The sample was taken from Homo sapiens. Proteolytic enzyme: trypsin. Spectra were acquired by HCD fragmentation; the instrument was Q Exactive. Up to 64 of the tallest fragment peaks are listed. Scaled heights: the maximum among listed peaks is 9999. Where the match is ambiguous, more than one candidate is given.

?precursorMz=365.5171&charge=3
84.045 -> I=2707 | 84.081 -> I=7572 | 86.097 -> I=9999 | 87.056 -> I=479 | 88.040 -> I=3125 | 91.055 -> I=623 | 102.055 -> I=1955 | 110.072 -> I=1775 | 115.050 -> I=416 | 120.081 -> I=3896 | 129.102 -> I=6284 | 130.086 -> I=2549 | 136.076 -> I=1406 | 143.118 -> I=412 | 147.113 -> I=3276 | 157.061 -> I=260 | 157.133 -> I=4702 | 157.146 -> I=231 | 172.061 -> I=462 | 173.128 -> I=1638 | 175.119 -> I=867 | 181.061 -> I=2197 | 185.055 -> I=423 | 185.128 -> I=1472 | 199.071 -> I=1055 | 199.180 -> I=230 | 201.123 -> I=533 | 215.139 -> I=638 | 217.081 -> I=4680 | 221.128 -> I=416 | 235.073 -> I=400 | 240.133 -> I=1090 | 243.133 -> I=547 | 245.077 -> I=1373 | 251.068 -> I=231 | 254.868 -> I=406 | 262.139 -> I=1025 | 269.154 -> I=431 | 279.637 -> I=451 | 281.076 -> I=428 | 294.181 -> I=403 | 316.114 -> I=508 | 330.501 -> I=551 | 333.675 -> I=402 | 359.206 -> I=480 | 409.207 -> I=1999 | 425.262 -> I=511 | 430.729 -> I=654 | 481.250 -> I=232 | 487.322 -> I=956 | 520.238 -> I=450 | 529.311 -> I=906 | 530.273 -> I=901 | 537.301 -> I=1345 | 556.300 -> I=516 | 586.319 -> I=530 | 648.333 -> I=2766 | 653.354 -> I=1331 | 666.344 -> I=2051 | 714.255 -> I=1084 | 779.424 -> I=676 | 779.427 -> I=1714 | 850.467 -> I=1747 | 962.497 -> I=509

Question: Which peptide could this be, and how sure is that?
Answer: DEALEKFDK
Probability: 0.99

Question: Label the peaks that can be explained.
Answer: imm(E-H2O) = 84.045, imm(K-NH3) = 84.081, imm(L/I) = 86.097, a1 = 88.040, imm(E) = 102.055, imm(F) = 120.081, y1-H2O = 129.102, y1-NH3 = 130.086, y1 = 147.113, internal-AL-CO = 157.133, internal-AL = 185.128, internal-LE-CO = 215.139, a2 = 217.081, internal-LE = 243.133, b2 = 245.077, y2 = 262.139, y4 2+ = 269.154, b3 = 316.114, y5 2+ = 333.675, y3 = 409.207, y8-H2O 2+ = 481.250, internal-EKFD = 520.238, y4 = 537.301, y5-H2O = 648.333, y5 = 666.344, y6 = 779.427, y7 = 850.467

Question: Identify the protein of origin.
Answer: Beta-lactoglobulin (LGB, P02754, Bos taurus), residues 146 to 154.